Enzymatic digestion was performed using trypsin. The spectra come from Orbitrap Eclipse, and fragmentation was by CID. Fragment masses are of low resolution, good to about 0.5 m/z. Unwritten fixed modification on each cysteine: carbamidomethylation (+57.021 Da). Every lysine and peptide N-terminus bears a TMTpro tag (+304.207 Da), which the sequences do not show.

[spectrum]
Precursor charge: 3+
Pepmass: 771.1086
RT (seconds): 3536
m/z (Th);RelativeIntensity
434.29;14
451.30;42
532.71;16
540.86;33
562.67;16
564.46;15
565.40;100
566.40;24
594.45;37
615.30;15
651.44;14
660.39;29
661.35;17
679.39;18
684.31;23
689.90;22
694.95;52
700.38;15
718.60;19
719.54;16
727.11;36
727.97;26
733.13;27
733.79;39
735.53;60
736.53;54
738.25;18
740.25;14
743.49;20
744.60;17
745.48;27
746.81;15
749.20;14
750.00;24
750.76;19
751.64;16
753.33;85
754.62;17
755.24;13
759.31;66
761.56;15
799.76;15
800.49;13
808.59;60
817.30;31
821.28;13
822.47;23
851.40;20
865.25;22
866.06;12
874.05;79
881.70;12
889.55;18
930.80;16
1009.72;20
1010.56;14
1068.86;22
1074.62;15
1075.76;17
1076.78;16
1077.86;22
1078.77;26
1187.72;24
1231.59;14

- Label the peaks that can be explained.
  451.30 y1 +K, 565.40 y2 +N, 735.53 y4 +GL, 822.47 y5 +S, 1010.56 y7 +ST, 434.29 b1 +E, 660.39 b3 +IL, 761.56 b4 +T, 889.55 b5 +Q, 1074.62 b7 +GQ, 1187.72 b8 +I, 594.45 b8^2+, 651.44 b9^2+ +N, 694.95 b10^2+ +S, 745.48 b11^2+ +T, 817.30 b13^2+ +SG, 874.05 b14^2+ +L, 743.49 b4-H2O, 808.59 b13-H2O^2+, 566.40 y2 isotope

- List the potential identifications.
  EILTQGQINSTSGLNK (very high)

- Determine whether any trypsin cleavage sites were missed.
  The peptide contains none.